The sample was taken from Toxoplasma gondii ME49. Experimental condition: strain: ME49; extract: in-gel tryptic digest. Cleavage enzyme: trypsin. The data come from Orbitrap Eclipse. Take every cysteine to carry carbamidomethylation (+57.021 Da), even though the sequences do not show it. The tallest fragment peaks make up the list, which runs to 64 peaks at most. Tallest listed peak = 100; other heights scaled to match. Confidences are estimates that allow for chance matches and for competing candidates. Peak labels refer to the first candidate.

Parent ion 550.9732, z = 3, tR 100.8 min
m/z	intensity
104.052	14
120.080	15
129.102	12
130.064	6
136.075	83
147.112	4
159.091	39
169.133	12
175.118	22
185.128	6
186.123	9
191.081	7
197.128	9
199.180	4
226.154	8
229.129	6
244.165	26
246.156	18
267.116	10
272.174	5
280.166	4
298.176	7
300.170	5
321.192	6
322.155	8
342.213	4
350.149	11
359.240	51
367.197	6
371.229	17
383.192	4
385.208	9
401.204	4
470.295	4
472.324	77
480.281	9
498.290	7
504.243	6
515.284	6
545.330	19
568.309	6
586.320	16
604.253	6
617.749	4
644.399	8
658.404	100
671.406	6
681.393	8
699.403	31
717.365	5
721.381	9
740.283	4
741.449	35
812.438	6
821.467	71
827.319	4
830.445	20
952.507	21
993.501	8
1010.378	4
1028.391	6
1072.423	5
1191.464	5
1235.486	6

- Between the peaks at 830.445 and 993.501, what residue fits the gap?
  The peaks are 163.056 apart, matching tyrosine (Y) with residue mass 163.063.

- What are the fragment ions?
  y1 +R 175.118 | y2 +A 246.156 | y3 +L 359.240 | y4 +L 472.324 | y5 +W 658.404 | y6 +Y 821.467 | y7 +M 952.507 | b2 +GK 186.123 | b5 +ESI 515.284 | b6 +A 586.320 | b7 +L 699.403 | b8 +M 830.445 | b9 +Y 993.501 | y2-NH3 229.129 | y3-NH3 342.213 | y5-NH3 2+ 321.192 | b6-H2O 568.309 | b7-H2O 681.393 | b8-H2O 812.438 | a7 671.406 | IA internal 185.128 | WL-CO internal 272.174 | WL internal 300.170 | YW-CO internal 322.155 | YW internal 350.149 | ESIA internal 401.204 | immonium M 104.052 | immonium Y 136.075 | immonium W 159.091

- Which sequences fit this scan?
  1) GKESIALMYWLLAR - very strong, 99%

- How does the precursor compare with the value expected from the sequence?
  The theoretical value, m/z 550.9727, yields a relative error of +0.9 ppm.

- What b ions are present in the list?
  b2, b5, b6, b7, b8 and b9.

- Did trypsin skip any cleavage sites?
  1 (after K2).

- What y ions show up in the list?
  y1, y2, y3, y4, y5, y6 and y7.